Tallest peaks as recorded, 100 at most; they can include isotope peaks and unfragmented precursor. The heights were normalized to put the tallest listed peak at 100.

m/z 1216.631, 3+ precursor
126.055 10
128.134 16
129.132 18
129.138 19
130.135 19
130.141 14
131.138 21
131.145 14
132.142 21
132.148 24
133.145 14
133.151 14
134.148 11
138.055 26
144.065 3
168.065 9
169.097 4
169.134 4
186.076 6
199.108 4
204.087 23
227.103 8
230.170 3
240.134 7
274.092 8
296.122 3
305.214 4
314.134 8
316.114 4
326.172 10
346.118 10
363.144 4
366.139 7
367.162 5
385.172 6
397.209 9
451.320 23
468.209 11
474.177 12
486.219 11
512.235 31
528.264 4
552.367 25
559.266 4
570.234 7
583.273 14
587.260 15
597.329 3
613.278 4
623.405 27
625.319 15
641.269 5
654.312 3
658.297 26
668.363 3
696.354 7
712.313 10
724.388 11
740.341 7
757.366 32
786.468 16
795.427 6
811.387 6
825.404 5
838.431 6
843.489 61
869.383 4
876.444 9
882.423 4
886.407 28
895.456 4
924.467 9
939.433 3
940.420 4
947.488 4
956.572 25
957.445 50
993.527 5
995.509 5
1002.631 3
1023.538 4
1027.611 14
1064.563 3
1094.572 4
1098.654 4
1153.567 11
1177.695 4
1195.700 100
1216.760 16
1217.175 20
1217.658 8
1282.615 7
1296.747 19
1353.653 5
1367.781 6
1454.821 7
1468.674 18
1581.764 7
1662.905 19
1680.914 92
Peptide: C(cam)GQQLAVEAPVEADLVSTVPESATPAALGYATK(tmtpro)
P(correct): 99%
Next best: none
Chemical formula: C153[13C]7H260N38[15N]2O54S
From protein: Amidophosphoribosyltransferase (Ppat, P35433)
Protein positions: 306-338
Protein's organism: Rattus norvegicus
Precursor neutral mass: 3646.871 Da
Peak identities: 451.320 [y1], 552.367 [y2], 623.405 [y3], 786.468 [y4], 843.489 [y5], 956.572 [y6], 1027.611 [y7], 1098.654 [y8], 1195.700 [y9], 1296.747 [y10], 1367.781 [y11], 1454.821 [y12], 1680.914 [y14], 346.118 [b3], 474.177 [b4], 587.260 [b5], 658.297 [b6], 757.366 [b7], 886.407 [b8], 957.445 [b9], 1153.567 [b11], 1282.615 [b12], 1353.653 [b13], 1468.674 [b14], 1581.764 [b15], 1177.695 [y9-H2O], 1662.905 [y14-H2O], 570.234 [b5-NH3], 641.269 [b6-NH3], 740.341 [b7-NH3], 869.383 [b8-NH3], 939.433 [b9-H2O], 940.420 [b9-NH3], 559.266 [a5], 169.097 [internal AP], 199.108 [internal TP], 227.103 [internal PE], 240.134 [internal PAA], 296.122 [internal PES-H2O], 314.134 [internal PES], 316.114 [internal EAD], 326.172 [internal PVE], 385.172 [internal PESA], 397.209 [internal VEAP], 486.219 [internal PESAT], 512.235 [internal PVEAD], 583.273 [internal PESATP], 625.319 [internal PVEADL], 305.214 [cleaved tag], 128.134 [reporter], 129.132 [reporter], 129.138 [reporter], 130.135 [reporter], 130.141 [reporter], 131.138 [reporter], 131.145 [reporter], 132.142 [reporter], 132.148 [reporter], 133.145 [reporter], 133.151 [reporter], 134.148 [reporter]

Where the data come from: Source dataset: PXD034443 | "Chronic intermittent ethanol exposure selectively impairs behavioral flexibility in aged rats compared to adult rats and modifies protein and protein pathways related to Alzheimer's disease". Sample species: Rattus norvegicus. Recorded for this sample: material: hippocampus; time: aged (70 weeks old at start); tmt mix: ethanol gavage and water gavage rats; fraction: 16. The sample was digested using trypsin. Mass spectrometer used: Q Exactive HF.